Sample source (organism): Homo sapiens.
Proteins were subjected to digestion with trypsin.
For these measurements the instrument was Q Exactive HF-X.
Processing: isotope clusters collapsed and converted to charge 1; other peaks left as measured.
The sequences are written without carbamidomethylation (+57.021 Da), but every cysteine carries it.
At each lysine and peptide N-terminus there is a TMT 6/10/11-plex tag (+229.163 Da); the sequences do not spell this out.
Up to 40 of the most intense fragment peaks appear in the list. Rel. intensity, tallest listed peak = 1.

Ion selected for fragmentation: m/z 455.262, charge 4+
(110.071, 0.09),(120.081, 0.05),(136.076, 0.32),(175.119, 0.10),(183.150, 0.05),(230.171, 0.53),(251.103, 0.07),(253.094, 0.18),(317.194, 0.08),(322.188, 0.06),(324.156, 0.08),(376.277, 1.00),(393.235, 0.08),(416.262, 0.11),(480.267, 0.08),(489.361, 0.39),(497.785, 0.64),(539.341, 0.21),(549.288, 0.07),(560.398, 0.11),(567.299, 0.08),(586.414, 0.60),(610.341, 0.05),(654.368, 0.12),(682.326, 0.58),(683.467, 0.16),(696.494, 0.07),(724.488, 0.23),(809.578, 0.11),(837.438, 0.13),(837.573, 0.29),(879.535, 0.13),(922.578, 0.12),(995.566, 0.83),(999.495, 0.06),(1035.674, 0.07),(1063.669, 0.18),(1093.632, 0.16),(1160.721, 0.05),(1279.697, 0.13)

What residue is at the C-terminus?
Lysine (K)

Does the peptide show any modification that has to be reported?
No, there is none to report.

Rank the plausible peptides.
YEKDVADYK
Probability correct: 0.99
Next best: none in contention

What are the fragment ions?
- Imm-Y, 136.076
- cleaved tag, 230.171
- y1+, 376.277
- b1+, 393.235
- b4++, 497.785
- y2+, 539.341
- y3+, 654.368
- b3+, 879.535
- b5+, 1093.632
- b7+, 1279.697